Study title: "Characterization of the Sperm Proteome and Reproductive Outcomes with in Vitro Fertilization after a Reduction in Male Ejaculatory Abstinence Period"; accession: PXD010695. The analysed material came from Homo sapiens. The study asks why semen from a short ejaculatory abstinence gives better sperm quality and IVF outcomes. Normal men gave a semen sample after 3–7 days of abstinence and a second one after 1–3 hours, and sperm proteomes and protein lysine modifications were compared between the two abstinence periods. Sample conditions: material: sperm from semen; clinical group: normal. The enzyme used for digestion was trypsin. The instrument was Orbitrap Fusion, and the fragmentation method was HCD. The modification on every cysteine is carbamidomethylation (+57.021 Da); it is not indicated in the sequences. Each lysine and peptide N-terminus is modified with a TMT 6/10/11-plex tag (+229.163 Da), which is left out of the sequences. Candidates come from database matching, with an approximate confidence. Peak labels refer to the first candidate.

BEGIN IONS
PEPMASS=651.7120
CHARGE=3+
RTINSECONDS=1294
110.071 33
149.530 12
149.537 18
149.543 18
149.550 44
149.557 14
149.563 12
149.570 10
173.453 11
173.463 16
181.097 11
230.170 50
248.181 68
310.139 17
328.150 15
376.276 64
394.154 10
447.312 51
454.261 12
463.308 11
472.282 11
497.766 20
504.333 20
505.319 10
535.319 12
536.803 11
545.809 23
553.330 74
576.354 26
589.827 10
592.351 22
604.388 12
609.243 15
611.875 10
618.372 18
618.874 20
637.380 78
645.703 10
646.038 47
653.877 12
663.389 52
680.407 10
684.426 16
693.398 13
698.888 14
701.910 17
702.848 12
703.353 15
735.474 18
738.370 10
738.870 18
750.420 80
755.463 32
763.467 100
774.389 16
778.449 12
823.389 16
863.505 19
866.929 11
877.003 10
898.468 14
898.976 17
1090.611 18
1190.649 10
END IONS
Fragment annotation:
110.071 imm(H)
230.170 tag ion
310.139 int. PTE-18
328.150 int. PTE
376.276 y1
447.312 y2
454.261 b2
472.282 b7-18(2+)
535.319 b3-18
536.803 b8-18(2+)
545.809 b8(2+)
553.330 b3
576.354 y3
645.703 precursor-18(3+)
646.038 precursor-17(3+)
663.389 y4
735.474 a5
750.420 y5
763.467 b5
863.505 y6
1090.611 b8
1190.649 y9
Best hit: HSVPLPTELSSEAK
Est. probability: 0.90
Modified residues: only the fixed ones
Formula: C81[13C]8H147N19[15N]2O27
Error: +8.0 ppm
Share of listed intensity explained: 50%
Cleavages seen: 9 of 13
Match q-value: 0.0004
Protein match: MICOS complex subunit MIC27 (APOOL, Q6UXV4)
Residues: 219-232
Precursor neutral mass: 1952.114 Da
Residues the ladder does not order: H1-S2, P4-L5, P6-E8